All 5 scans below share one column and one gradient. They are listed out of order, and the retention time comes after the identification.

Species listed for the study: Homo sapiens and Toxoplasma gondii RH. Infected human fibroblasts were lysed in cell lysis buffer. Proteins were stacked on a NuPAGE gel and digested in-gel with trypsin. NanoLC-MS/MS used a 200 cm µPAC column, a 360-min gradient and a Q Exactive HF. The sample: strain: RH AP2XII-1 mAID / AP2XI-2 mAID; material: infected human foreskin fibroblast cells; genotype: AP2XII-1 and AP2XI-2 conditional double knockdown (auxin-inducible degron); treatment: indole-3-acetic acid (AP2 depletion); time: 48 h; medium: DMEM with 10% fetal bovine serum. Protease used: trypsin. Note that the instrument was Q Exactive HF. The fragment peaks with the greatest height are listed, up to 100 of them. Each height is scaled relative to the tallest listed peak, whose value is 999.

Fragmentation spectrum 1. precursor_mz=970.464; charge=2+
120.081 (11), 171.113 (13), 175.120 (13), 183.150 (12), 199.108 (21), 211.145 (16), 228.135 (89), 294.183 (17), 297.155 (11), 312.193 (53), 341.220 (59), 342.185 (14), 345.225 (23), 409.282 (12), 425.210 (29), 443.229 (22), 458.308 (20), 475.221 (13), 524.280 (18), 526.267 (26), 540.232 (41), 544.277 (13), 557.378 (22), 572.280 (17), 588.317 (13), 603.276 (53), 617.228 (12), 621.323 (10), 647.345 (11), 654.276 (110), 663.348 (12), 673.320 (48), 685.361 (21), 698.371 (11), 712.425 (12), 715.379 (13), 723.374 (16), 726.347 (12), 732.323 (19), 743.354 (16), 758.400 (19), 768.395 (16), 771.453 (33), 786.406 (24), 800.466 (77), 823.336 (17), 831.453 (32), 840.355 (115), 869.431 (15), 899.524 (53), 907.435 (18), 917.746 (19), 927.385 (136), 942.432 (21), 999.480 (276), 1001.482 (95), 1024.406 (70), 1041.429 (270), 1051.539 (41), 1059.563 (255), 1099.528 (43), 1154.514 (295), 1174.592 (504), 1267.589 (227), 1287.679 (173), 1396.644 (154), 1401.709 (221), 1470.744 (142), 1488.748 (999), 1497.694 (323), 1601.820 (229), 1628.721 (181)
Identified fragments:
mz,ion
1497.694,y(12)
1154.514,y(9)
1041.429,y(8)
1267.589,y(10)
1628.721,y(13)
1396.644,y(11)
927.385,y(7)
840.355,y(6)
654.276,y(5)
1024.406,y(8)-17
341.220,LIN internal
312.193,b(3)
673.320,b(6)
540.232,y(4)
425.210,y(3)
526.267,b(5)-18
786.406,b(7)
443.229,b(4)
199.108,b(2)
685.361,PIMTEL internal
823.336,y(6)-17
572.280,PIMTE internal
294.183,b(3)-18
768.395,b(7)-18
342.185,PIM internal
544.277,b(5)
475.221,IMTE internal
171.113,a(2)
Peptide: TPIMTELINSWNDYDK
Estimated confidence: 99%
Elution time: 269.2 minutes

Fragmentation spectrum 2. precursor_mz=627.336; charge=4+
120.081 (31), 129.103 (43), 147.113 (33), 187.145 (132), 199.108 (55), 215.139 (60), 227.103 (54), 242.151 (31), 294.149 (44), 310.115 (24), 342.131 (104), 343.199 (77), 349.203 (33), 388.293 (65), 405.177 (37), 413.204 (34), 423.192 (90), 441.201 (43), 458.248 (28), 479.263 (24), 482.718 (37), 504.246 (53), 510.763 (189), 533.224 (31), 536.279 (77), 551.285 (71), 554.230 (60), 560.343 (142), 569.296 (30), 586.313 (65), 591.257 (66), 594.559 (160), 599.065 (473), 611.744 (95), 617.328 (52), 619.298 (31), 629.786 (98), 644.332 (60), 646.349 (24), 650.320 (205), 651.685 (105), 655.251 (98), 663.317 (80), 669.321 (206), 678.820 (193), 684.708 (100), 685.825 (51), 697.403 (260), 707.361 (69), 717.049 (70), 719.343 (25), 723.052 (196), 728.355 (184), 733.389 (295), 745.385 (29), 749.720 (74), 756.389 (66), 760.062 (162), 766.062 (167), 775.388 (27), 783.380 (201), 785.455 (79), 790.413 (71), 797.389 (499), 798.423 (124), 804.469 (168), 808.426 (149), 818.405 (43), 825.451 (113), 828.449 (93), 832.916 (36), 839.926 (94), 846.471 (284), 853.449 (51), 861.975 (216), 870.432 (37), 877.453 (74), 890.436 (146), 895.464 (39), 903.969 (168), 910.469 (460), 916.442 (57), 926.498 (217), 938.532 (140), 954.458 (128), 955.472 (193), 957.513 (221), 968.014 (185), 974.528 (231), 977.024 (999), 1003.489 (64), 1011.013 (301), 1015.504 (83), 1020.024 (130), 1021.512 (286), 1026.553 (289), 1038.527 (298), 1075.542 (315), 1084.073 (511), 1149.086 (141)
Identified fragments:
mz,ion
977.024,y(17)^2
1084.073,y(19)^2
599.065,y(21)^4
1075.542,y(19)-17^2
1026.553,y(18)^2
697.403,y(6)
926.498,y(16)^2
861.975,y(15)^2
723.052,y(19)^3
968.014,y(17)-18^2
804.469,y(14)^2
766.062,y(20)^3
808.426,y(7)-17
560.343,y(5)
938.532,y(8)
798.423,y(21)^3
825.451,y(7)
651.685,y(17)^3
342.131,PED internal
684.708,y(18)^3
536.279,b(5)-18
388.293,y(3)
685.825,b(12)^2
129.103,y(1)-18
441.201,PEDV internal
832.916,b(15)-17^2
147.113,y(1)
349.203,y(6)^2
619.298,b(11)-18^2
310.115,HGD internal
Peptide: LPEDVTEDSLRDVVLQHGDLKK
Estimated confidence: 99%
Elution time: 143.5 minutes

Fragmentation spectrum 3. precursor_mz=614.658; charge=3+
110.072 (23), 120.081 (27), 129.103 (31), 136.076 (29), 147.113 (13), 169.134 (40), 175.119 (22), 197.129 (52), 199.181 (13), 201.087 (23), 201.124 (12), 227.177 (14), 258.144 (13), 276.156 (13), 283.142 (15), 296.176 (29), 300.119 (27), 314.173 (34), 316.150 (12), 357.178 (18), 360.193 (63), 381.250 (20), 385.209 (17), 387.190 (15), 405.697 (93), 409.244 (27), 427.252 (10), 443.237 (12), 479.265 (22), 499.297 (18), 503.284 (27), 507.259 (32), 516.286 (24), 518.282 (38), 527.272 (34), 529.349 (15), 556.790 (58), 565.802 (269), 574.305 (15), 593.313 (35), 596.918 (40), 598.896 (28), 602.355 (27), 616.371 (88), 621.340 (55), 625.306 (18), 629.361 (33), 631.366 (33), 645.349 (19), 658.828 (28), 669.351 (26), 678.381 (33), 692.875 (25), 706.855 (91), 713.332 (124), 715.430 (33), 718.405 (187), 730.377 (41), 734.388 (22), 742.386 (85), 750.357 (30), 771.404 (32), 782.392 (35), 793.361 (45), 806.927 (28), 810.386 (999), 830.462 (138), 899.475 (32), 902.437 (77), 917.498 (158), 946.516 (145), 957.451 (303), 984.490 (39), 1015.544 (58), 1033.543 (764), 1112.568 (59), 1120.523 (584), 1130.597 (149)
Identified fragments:
mz,ion
810.386,y(7)
1120.523,y(9)
957.451,y(8)
713.332,y(6)
405.697,y(7)^2
360.193,PVY internal
197.129,VP internal
793.361,y(7)-17
169.134,VP-28 internal
314.173,b(3)
527.272,y(4)
507.259,PVYF internal
136.076,imm. Y
658.828,y(11)^2
409.244,b(4)-18
120.081,imm. F
110.072,imm. H
201.087,b(2)
175.119,y(1)
227.177,LI internal
199.181,LI-28 internal
427.252,b(4)
Peptide: EALIVPVYFPGESQHR
Estimated confidence: 99%
Elution time: 179.2 minutes

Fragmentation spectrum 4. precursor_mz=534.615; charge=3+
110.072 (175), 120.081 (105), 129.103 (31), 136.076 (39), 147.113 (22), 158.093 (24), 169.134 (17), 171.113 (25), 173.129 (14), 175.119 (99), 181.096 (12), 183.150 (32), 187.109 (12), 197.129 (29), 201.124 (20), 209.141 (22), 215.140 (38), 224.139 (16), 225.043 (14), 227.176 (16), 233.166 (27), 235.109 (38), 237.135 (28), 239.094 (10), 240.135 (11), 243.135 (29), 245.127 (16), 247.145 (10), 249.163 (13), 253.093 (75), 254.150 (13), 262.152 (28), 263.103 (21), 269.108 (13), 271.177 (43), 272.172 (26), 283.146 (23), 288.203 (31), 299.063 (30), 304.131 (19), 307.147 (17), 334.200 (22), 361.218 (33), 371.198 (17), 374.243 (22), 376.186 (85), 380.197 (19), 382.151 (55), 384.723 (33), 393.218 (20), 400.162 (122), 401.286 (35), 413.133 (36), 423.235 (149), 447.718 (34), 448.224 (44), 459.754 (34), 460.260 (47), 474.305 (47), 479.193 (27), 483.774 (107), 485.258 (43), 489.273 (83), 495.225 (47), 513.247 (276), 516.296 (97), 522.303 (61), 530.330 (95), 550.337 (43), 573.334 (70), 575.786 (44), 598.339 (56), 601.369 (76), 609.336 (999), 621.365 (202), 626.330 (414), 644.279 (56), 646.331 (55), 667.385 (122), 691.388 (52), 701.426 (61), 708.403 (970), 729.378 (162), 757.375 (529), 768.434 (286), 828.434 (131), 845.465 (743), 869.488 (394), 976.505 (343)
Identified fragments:
mz,ion
609.336,y(5)
708.403,y(6)
845.465,y(7)
757.375,b(6)
626.330,b(5)
976.505,y(8)
513.247,b(4)
110.072,imm. H
729.378,a(6)
423.235,y(7)^2
828.434,y(7)-17
400.162,b(3)
120.081,imm. F
175.119,y(1)
376.186,DFL internal
489.273,DFLL internal
253.093,b(2)
522.303,y(4)
598.339,a(5)
382.151,b(3)-18
271.177,y(2)-17
235.109,SF internal
447.718,b(7)^2
288.203,y(2)
237.135,HV internal
158.093,y(1)-17
209.141,HV-28 internal
374.243,FLL internal
263.103,DF internal
227.176,LL internal
269.108,MH internal
187.109,VS internal
Peptide: HDFLLMHVSSFIR
Estimated confidence: 99%
Elution time: 207.7 minutes

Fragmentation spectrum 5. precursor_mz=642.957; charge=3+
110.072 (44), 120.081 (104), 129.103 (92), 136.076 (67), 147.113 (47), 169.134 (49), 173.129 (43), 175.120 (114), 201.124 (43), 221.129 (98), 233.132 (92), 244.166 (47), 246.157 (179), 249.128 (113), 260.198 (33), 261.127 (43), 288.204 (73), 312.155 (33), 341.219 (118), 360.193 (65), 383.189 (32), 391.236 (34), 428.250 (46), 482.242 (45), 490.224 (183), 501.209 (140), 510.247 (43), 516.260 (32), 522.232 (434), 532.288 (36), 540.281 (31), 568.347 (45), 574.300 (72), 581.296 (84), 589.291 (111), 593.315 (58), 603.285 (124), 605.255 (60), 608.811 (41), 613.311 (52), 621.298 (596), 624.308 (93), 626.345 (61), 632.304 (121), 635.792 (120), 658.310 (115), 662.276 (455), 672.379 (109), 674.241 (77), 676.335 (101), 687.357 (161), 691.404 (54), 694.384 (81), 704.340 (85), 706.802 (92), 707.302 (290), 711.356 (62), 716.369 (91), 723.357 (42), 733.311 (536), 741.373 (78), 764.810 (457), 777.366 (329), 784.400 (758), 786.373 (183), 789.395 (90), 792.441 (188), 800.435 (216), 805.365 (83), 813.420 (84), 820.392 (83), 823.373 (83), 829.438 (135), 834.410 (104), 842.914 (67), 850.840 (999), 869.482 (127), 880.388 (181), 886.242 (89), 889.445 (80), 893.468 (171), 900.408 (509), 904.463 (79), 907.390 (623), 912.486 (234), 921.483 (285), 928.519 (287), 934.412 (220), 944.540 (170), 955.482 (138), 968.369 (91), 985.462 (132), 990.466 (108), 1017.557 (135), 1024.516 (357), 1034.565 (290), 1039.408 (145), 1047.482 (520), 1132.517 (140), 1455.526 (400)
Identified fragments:
mz,ion
850.840,y(15)^2
907.390,y(16)^2
733.311,y(7)
1047.482,b(9)
900.408,b(8)
764.810,y(13)^2
662.276,y(6)
707.302,y(12)^2
490.224,y(4)
880.388,y(8)
246.157,y(2)
175.120,y(1)
120.081,imm. F
605.255,y(5)
Peptide: LLGDDRDDFFAGDEDAR
Estimated confidence: 99%
Elution time: 107.6 minutes